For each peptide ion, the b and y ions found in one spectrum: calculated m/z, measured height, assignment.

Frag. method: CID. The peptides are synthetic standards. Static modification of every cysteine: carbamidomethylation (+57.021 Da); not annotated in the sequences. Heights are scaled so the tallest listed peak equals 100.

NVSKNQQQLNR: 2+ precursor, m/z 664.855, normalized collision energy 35
214.119/3.9 = b2
272.148/3.9 = b5^2
289.162/7.8 = y2
301.151/3.9 = b3
393.714/3.9 = y6^2
400.206/3.9 = b7^2
402.246/13.7 = y3
429.246/3.9 = b4
464.236/3.9 = b8^2
514.783/33.3 = y8^2
520.778/3.9 = b9^2
530.305/19.6 = y4
543.289/15.7 = b5
558.299/100.0 = y9^2
577.799/5.9 = b10^2
607.834/25.5 = y10^2
658.363/21.6 = y5
671.347/5.9 = b6
786.422/17.7 = y6
799.406/13.7 = b7
900.465/68.6 = y7
927.464/5.9 = b8
1028.560/13.7 = y8
1040.548/9.8 = b9
1115.592/23.5 = y9
1154.591/7.8 = b10

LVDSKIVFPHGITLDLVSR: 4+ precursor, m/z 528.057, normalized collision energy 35
175.119/2.5 = y1
181.113/2.5 = y3^2
213.160/7.5 = b2
237.655/10.0 = y4^2
262.151/40.0 = y2
295.169/5.0 = y5^2
328.187/2.5 = b3
361.219/65.0 = y3
415.219/2.5 = b4
436.255/2.5 = b12^3
451.771/1.2 = b8^2
469.938/6.2 = b13^3
474.303/22.5 = y4
485.277/1.2 = y13^3
500.297/2.5 = b9^2
507.633/1.2 = b14^3
543.314/1.2 = b5
545.975/48.8 = b15^3
568.827/10.0 = b10^2
583.670/15.0 = b16^3
589.330/22.5 = y5
604.343/2.5 = y11^2
616.693/11.2 = b17^3
633.023/100.0 = y17^3
645.703/5.0 = b18^3
653.880/5.0 = b12^2
666.046/13.7 = y18^3
677.878/2.5 = y12^2
704.403/15.0 = b13^2
727.412/1.2 = y13^2
755.466/2.5 = b7
760.945/13.7 = b14^2
803.462/1.2 = y7
818.459/77.5 = b15^2
875.001/58.7 = b16^2

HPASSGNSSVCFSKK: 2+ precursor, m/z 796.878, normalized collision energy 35
235.119/14.0 = b2
362.240/3.0 = y3
393.188/1.0 = b4
509.308/4.0 = y4
537.242/2.0 = b6
542.727/1.0 = b11^2
600.788/2.0 = y11^2
616.262/3.0 = b12^2
644.304/2.0 = y12^2
651.284/4.0 = b7
659.778/5.0 = b13^2
669.339/8.0 = y5
679.822/10.0 = y13^2
723.825/13.0 = b14^2
728.348/100.0 = y14^2
738.317/5.0 = b8
768.407/9.0 = y6
825.349/3.0 = b9
855.439/1.0 = y7
924.417/5.0 = b10
942.471/2.0 = y8
1056.514/2.0 = y9
1084.448/5.0 = b11
1113.536/3.0 = y10
1200.568/3.0 = y11
1231.516/3.0 = b12
1287.600/19.0 = y12
1318.548/3.0 = b13
1358.637/59.0 = y13
1446.643/4.0 = b14
1455.690/2.0 = y14

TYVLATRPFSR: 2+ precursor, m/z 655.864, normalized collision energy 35
262.151/3.7 = y2
265.118/67.9 = b2
331.690/3.7 = y5^2
364.187/39.5 = b3
382.214/6.2 = y6^2
403.232/2.5 = b7^2
409.219/4.9 = y3
417.733/11.1 = y7^2
451.758/2.5 = b8^2
474.275/18.5 = y8^2
477.271/9.9 = b4
506.272/100.0 = y4
523.809/45.7 = y9^2
525.293/7.4 = b9^2
548.308/7.4 = b5
568.809/9.9 = b10^2
605.341/14.8 = y10^2
649.356/3.7 = b6
662.373/4.9 = y5
763.421/14.8 = y6
805.457/62.9 = b7
834.458/21.0 = y7
902.509/3.7 = b8
947.542/16.1 = y8
1046.611/6.2 = y9
1049.578/7.4 = b9
1136.610/37.0 = b10

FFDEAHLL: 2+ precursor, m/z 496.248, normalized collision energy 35
245.186/2.0 = y2
295.144/21.0 = b2
374.158/2.0 = b6^2
382.245/3.0 = y3
410.171/7.0 = b3
422.714/3.0 = y7^2
430.701/8.0 = b7^2
453.282/14.0 = y4
539.214/3.0 = b4
582.325/7.0 = y5
697.352/100.0 = y6
747.310/4.0 = b6
844.420/8.0 = y7
860.394/4.0 = b7

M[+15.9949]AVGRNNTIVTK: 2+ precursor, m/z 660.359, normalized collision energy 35
248.160/40.0 = y2
347.229/30.0 = y3
430.706/30.0 = b8^2
473.277/20.0 = y8^2
487.248/20.0 = b9^2
536.782/10.0 = b10^2
551.322/10.0 = y10^2
587.306/30.0 = b11^2
860.404/20.0 = b8
973.488/80.0 = b9
1072.557/100.0 = b10
1173.604/30.0 = b11

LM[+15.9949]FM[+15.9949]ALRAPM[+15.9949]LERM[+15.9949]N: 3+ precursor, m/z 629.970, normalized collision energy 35
261.127/9.1 = b2
408.195/3.9 = b3
436.197/1.3 = y3
448.230/3.9 = b7^2
461.710/10.4 = y7^2
483.749/3.9 = b8^2
497.228/3.9 = y8^2
555.231/2.6 = b4
565.240/2.6 = y4
575.279/23.4 = y9^2
605.793/2.6 = b10^2
667.339/15.6 = y11^2
678.324/2.6 = y5
739.352/3.9 = b6
740.857/27.3 = y12^2
814.391/100.0 = y13^2
878.424/2.6 = b14^2
887.909/6.5 = y14^2
922.412/3.9 = y7
966.490/3.9 = b8
993.449/1.3 = y8

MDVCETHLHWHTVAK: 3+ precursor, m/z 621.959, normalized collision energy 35
247.075/14.0 = b2
346.143/6.0 = b3
371.206/2.0 = y6^2
418.266/2.0 = y4
439.735/4.0 = y7^2
493.707/1.0 = b8^2
496.277/3.0 = y8^2
506.174/2.0 = b4
555.325/5.0 = y5
562.237/7.0 = b9^2
564.807/11.0 = y9^2
615.331/14.0 = y10^2
655.276/2.0 = b10^2
679.852/20.0 = y11^2
723.806/2.0 = b11^2
736.264/4.0 = b6
741.404/9.0 = y6
759.867/86.0 = y12^2
774.330/3.0 = b12^2
809.401/100.0 = y13^2
823.864/2.0 = b13^2
859.382/12.0 = b14^2
866.915/92.0 = y14^2
873.323/3.0 = b7
878.463/3.0 = y7
986.407/2.0 = b8
991.547/1.0 = y8